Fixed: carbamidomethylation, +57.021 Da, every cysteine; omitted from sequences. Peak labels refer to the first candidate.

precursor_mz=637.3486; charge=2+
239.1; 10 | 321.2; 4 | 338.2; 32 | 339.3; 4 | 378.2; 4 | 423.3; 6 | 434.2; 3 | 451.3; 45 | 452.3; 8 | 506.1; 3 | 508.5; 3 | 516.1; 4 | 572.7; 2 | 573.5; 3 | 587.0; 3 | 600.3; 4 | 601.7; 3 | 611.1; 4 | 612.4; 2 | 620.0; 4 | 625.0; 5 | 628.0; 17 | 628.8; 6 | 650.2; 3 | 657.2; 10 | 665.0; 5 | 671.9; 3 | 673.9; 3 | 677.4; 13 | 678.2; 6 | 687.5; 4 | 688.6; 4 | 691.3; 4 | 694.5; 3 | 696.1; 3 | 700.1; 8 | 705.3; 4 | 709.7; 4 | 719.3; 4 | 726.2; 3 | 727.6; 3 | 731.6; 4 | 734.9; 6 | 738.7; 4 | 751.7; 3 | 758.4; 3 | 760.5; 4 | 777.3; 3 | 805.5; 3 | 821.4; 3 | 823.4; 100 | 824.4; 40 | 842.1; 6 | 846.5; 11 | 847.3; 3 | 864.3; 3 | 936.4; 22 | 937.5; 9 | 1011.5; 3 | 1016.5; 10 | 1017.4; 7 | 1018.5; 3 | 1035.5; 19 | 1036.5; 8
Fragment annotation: [(823.4, "y7"), (936.4, "y8"), (1035.5, "y9"), (239.1, "b2"), (338.2, "b3"), (451.3, "b4"), (758.4, "b7"), (423.3, "a4"), (452.3, "b4 isotope"), (824.4, "y7 isotope"), (937.5, "y8 isotope"), (1036.5, "y9 isotope")]
Match: THVIPPLPEDR, probability 99%
Mods: none
Chemical formula: C57H92N16O17
Calculated mass: 1272.6826 Da
Mass error: +0.0 ppm
Bonds covered: 4 of 10
Neutral mass: 1272.683 Da

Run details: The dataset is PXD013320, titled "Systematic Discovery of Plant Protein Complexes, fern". Sample origin: Ceratopteris richardii. The sample: run type: fraction series; material: frond extract; extract: native extract, size exclusion chromatography. The peptides come from proteins digested with trypsin. Instrument = Orbitrap Fusion. Fragment m/z values are accurate only to about 0.5.